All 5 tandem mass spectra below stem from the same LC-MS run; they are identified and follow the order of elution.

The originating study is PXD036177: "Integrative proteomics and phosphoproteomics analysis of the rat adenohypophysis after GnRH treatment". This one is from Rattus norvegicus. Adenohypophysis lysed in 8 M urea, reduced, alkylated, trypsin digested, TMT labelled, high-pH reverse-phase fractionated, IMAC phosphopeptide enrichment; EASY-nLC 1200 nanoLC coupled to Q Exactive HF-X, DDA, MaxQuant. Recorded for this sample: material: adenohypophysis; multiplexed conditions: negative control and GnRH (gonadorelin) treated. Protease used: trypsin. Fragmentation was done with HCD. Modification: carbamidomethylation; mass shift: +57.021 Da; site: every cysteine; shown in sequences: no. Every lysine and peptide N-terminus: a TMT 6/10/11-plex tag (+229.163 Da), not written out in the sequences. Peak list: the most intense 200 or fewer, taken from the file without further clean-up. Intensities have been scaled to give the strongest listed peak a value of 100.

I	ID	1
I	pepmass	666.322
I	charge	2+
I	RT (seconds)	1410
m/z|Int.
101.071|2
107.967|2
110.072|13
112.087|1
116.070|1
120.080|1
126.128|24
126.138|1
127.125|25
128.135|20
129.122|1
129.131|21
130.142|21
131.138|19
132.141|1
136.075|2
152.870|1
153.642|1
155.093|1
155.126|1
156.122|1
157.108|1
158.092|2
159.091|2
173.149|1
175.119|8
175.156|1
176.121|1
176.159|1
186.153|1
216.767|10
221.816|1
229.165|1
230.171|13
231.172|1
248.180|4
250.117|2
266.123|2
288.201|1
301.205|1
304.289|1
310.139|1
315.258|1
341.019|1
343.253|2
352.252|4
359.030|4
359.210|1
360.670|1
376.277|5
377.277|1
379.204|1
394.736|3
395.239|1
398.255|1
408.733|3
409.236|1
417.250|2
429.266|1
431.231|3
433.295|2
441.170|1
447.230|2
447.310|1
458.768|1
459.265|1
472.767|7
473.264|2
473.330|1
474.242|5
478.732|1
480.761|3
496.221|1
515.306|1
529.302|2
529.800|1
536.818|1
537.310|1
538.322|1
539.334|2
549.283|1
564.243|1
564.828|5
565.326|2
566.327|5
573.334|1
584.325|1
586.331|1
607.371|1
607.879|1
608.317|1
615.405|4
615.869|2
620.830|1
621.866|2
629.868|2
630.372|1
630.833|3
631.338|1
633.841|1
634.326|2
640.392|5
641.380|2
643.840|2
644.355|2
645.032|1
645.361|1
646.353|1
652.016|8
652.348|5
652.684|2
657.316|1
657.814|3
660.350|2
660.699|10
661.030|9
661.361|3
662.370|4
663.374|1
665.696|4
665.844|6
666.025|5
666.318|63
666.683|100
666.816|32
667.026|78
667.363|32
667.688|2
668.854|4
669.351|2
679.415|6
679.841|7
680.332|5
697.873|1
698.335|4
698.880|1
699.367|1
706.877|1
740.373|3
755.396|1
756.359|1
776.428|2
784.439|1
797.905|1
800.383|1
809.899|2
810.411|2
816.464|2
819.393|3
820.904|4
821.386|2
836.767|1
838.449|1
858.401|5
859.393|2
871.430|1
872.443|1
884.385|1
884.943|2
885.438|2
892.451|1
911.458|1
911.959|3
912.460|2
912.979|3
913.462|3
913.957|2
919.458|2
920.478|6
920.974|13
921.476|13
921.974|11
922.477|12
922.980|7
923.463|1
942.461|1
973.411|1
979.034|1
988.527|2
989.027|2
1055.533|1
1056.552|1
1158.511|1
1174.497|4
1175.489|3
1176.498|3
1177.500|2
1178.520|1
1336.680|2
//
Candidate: EDSHWWSR
Assignment confidence: good
Next best: none in contention
Stretches of unproven order: S3-H4, W5-S7
Peak labels: Imm-H (110.072); Imm-R-NH3 (112.087); reporter (126.128); reporter (127.125); reporter (128.135); reporter (129.131); reporter (130.142); reporter (131.138); reporter isotope (132.141); y1-H2O (157.108); y1-NH3 (158.092); Imm-W (159.091); y1 (175.119); y1 isotope (176.121); whole tag (230.171); whole tag isotope (231.172); b1 (359.210); b2 (474.242); prec-H2O++ (657.316); prec-NH3++ (657.814); prec++ (666.318); prec++ isotope (666.816); b4 (698.335); y6 (858.401)

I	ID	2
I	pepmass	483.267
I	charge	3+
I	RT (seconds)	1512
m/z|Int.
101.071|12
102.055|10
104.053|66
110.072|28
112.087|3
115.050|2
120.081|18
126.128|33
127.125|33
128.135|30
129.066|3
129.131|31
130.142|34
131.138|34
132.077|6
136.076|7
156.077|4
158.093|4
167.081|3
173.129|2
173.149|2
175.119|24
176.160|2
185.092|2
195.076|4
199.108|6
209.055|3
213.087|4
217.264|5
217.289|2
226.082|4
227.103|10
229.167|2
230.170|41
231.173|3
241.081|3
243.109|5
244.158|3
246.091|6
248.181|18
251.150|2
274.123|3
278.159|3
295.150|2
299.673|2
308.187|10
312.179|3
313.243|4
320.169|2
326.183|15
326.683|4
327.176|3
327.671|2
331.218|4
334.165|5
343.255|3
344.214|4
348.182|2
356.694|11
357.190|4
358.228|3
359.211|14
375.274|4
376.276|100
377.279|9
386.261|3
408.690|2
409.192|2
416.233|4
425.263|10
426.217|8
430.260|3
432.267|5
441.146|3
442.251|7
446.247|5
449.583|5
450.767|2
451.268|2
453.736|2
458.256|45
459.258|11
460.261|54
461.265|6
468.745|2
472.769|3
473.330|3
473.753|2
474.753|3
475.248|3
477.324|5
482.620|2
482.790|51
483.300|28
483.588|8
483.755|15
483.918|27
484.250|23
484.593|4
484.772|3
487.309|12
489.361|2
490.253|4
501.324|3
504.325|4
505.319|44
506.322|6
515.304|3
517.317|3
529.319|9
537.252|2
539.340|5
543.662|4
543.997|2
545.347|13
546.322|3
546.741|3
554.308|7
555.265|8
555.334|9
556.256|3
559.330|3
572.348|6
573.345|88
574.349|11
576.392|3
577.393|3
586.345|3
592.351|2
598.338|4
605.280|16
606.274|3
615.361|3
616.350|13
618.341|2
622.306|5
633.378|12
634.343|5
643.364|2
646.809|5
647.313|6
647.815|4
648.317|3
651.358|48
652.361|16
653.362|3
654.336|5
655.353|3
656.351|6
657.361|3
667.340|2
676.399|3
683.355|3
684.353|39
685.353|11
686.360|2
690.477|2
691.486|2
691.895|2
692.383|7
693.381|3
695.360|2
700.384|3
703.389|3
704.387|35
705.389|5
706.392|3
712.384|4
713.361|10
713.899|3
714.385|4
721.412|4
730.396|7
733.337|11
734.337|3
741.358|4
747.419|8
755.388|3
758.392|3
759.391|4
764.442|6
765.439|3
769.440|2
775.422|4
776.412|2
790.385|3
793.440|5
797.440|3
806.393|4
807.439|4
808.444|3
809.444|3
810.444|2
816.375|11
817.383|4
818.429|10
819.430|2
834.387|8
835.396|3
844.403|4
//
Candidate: NNPEIPELHR
Assignment confidence: firm
Next best: none in contention
Stretches of unproven order: P3-E4
Peak labels: Imm-E (102.055); Imm-H (110.072); Imm-R-NH3 (112.087); reporter (126.128); reporter (127.125); reporter (128.135); reporter (129.131); reporter (130.142); reporter (131.138); y1-NH3 (158.093); y1 (175.119); whole tag (230.170); whole tag isotope (231.173); y2-NH3 (295.150); y2 (312.179); y5++ (326.183); y5++ isotope (326.683); b1 (344.214); y3 (425.263); a2 (430.260); b2 (458.256); b2 isotope (459.258); y4 (554.308); y5 (651.358); y5 isotope (652.361); y5 2nd isotope (653.362); b4 (684.353); b4 isotope (685.353); b4 2nd isotope (686.360); y6-NH3 (747.419); y6 (764.442); y6 isotope (765.439); a5 (769.440); b5 (797.440)

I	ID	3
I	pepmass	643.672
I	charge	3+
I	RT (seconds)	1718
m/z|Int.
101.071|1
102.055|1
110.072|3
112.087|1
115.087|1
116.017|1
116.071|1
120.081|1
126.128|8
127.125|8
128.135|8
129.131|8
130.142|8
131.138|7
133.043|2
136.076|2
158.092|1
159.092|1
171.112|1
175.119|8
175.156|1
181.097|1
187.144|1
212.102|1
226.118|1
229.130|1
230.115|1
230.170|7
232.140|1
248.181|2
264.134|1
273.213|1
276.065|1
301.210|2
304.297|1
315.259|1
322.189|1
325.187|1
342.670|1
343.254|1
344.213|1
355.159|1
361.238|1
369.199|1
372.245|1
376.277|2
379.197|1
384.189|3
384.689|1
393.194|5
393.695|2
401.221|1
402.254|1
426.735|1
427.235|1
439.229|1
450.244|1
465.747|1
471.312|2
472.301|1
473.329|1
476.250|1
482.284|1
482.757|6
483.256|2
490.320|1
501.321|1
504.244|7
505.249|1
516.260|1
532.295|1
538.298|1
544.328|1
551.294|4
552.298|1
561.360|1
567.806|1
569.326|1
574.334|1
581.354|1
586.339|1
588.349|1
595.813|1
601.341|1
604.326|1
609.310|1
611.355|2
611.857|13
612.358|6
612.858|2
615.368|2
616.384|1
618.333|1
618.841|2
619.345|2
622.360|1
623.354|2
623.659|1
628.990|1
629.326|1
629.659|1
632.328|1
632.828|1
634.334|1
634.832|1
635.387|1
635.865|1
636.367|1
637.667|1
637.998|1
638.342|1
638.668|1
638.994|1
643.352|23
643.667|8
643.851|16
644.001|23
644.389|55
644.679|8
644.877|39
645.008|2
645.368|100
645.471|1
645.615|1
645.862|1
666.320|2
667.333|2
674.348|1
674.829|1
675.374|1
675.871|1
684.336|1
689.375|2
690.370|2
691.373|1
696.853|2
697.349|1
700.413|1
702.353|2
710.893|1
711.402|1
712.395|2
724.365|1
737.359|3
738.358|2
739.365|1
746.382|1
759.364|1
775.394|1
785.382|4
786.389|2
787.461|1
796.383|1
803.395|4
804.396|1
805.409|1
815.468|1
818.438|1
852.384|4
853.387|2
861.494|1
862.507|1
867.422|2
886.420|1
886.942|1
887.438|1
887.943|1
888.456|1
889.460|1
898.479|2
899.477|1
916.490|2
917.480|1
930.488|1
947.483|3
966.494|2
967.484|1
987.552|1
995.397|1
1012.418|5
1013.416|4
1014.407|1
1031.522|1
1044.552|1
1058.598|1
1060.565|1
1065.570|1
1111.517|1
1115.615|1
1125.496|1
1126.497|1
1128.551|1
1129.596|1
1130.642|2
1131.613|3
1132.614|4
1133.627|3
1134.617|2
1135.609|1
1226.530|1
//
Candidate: RNTAEETWMVIHGR
Assignment confidence: good
Next best: none in contention
Stretches of unproven order: R1-E5
Peak labels: Imm-E (102.055); Imm-H (110.072); Imm-R-NH3 (112.087); reporter (126.128); reporter (127.125); reporter (128.135); reporter (129.131); reporter (130.142); reporter (131.138); y1-NH3 (158.092); Imm-W (159.092); y1 (175.119); whole tag (230.170); y2 (232.140); y3 (369.199); b5++ (401.221); b6++ (465.747); y4 (482.284); y5 (581.354); b8++ (609.310); prec-H2O+++ (637.667); prec-NH3+++ (637.998); prec+++ (643.667); b9-NH3++ (666.320); b9++ (674.829); y6 (712.395); b10++ (724.365); y7 (898.479); y7 isotope (899.477); b6 (930.488)
Likely co-fragmented peptide: NCPTTICDADTQFR, charge 3, m/z 643.30; its peaks: y2 (322.189); y3 (450.244); b2 (504.244); y4 (551.294); y6 (737.359); b5 (803.395); y7 (852.384); y8 (1012.418); y9 (1125.496)

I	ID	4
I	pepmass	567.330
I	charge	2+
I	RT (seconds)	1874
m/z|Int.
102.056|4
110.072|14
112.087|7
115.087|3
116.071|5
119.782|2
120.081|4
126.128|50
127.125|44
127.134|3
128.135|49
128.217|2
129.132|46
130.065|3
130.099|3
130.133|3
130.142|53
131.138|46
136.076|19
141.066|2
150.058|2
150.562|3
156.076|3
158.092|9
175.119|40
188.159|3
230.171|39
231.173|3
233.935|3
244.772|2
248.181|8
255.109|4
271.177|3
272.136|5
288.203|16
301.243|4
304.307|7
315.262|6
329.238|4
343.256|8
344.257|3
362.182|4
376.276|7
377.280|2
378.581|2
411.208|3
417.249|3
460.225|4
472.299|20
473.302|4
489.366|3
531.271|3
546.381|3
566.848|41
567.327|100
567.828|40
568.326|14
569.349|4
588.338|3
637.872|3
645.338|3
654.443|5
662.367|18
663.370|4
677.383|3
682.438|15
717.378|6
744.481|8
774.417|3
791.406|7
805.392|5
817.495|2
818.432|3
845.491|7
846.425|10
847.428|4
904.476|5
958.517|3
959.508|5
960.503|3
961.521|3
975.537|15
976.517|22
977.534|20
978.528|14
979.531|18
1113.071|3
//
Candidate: LEPLYNR
Assignment confidence: firm
Next best: none in contention
Stretches of unproven order: none
Peak labels: Imm-E (102.056); Imm-R-NH3 (112.087); reporter (126.128); reporter (127.125); reporter (127.134); reporter (128.135); reporter (129.132); reporter (130.133); reporter (130.142); reporter (131.138); Imm-Y (136.076); y1-NH3 (158.092); y1 (175.119); whole tag (230.171); whole tag isotope (231.173); y2-NH3 (272.136); a1 (315.262); b1 (343.256); b1 isotope (344.257); b2 (472.299); b2 isotope (473.302); b3 (569.349); y5-NH3 (645.338); a4 (654.443); y5 (662.367); y5 isotope (663.370); b4 (682.438); y6 (791.406); b5 (845.491)

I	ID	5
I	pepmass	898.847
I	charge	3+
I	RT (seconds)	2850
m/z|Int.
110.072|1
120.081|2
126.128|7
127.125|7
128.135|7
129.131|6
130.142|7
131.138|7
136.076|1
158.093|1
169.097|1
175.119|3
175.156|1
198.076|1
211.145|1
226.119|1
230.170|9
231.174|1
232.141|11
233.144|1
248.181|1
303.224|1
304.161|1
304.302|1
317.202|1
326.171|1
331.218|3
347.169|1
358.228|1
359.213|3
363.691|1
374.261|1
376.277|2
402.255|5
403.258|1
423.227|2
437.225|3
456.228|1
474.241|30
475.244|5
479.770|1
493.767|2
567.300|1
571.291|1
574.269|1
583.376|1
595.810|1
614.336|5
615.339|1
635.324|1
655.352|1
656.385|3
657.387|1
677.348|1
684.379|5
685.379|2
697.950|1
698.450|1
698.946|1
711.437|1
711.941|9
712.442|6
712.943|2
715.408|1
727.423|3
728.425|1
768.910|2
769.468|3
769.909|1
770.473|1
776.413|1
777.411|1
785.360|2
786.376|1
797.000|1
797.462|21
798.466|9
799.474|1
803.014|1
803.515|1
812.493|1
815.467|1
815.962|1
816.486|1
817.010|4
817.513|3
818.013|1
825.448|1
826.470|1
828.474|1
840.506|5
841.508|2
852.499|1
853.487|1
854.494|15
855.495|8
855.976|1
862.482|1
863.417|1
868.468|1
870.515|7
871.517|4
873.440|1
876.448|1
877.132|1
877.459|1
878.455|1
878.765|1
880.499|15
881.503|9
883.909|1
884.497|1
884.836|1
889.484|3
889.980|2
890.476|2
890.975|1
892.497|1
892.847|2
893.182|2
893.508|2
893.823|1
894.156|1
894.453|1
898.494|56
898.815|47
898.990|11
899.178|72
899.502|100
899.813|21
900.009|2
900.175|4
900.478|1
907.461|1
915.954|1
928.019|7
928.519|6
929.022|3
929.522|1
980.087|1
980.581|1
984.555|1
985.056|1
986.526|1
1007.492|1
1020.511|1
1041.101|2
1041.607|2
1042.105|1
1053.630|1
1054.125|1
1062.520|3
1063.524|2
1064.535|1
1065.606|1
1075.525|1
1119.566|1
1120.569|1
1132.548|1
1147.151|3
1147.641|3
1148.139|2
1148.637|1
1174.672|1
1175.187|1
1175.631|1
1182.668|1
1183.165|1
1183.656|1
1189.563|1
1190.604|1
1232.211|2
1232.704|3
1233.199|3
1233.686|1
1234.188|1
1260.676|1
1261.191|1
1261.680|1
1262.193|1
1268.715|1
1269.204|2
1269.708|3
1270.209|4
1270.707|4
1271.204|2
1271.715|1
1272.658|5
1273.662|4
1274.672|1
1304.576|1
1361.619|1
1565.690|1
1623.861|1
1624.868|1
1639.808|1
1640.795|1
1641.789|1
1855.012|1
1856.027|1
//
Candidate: TAPDLLPQKPLPASAFIEDGR
Assignment confidence: firm
Next best: none in contention
Stretches of unproven order: P3-D4, P7-Q8, P10-L11, P12-A15, I17-E18
Peak labels: Imm-F (120.081); reporter (126.128); reporter (127.125); reporter (128.135); reporter (129.131); reporter (130.142); reporter (131.138); y1-NH3 (158.093); int. AP (169.097); y1 (175.119); int. LP (211.145); int. PQ (226.119); whole tag (230.170); whole tag isotope (231.174); y2 (232.141); y2 isotope (233.144); a1 (303.224); int. PDL (326.171); b1 (331.218); y3 (347.169); a2 (374.261); b2 (402.255); b2 isotope (403.258); y9-H2O++ (474.241); y5-H2O (571.291); int. PQK (583.376); b4 (614.336); b4 isotope (615.339); b9++ (711.941); b9++ isotope (712.442); b9++ 2nd isotope (712.943); b5 (727.423); b5 isotope (728.425); y13++ (815.467); y13++ isotope (815.962); b11++ (817.010); b11++ isotope (817.513); b11++ 2nd isotope (818.013); b6 (840.506); b6 isotope (841.508); prec-H2O+++ (892.847); prec-H2O+++ isotope (893.182); y15++ (928.019); y15++ isotope (928.519); y15++ 2nd isotope (929.022); y15++ 3rd isotope (929.522); b15++ (980.087); b15++ isotope (980.581); y16++ (984.555); y16++ isotope (985.056); y17++ (1041.101); y17++ isotope (1041.607); y17++ 2nd isotope (1042.105); b16++ (1053.630); b16++ isotope (1054.125); y10 (1062.520); y10 isotope (1063.524); y10 2nd isotope (1064.535); b8 (1065.606); y19++ (1147.151); b18++ (1174.672); y20++ (1182.668); y20++ isotope (1183.165); b19++ (1232.211); b19++ isotope (1232.704); b19++ 2nd isotope (1233.199); y12 (1272.658); y12 isotope (1273.662); y12 2nd isotope (1274.672); y15 (1855.012); y15 isotope (1856.027)